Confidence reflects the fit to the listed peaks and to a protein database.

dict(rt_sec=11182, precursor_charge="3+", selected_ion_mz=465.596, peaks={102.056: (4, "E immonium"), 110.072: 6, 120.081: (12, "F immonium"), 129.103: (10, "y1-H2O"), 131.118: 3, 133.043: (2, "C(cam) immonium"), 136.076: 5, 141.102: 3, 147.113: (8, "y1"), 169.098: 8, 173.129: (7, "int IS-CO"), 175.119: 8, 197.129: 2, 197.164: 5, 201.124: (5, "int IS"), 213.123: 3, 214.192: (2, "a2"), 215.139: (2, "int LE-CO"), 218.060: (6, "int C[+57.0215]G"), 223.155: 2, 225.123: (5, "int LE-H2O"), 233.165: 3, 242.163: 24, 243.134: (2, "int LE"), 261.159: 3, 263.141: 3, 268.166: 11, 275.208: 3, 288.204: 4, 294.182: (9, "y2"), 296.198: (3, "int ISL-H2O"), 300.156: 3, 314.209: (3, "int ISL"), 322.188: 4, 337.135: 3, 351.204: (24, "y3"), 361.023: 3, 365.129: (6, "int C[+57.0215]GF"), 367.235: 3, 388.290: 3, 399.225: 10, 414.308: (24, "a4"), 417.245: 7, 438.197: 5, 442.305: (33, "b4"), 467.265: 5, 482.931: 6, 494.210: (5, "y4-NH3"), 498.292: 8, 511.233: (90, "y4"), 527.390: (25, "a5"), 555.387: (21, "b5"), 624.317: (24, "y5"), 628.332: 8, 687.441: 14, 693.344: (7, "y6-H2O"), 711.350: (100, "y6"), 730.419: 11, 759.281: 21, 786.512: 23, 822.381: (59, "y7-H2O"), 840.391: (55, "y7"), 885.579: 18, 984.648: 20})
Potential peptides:
* KISLLESLC[+57.0215]GFK	0.99
Modified residues: carbamidomethylation on C9 | Chemical formula: C63H107N15O18S | Intensity explained: 67% | Bonds covered: 8 of 11 | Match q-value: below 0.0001 | Taxon: Toxoplasma gondii | Neutral mass: 1393.766 Da | Order not shown by the fragments: K1-L4

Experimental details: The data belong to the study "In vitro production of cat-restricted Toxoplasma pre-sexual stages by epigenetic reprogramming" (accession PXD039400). The study covers Homo sapiens and Toxoplasma gondii RH. Recorded for this sample: strain: RH AP2XII-1 mAID / AP2XI-2 mAID; material: infected human foreskin fibroblast cells; genotype: AP2XII-1 and AP2XI-2 conditional double knockdown (auxin-inducible degron); treatment: indole-3-acetic acid (AP2 depletion); time: 48 h; medium: DMEM with 10% fetal bovine serum. Protease for the digest: trypsin. The measurements were made on Q Exactive HF.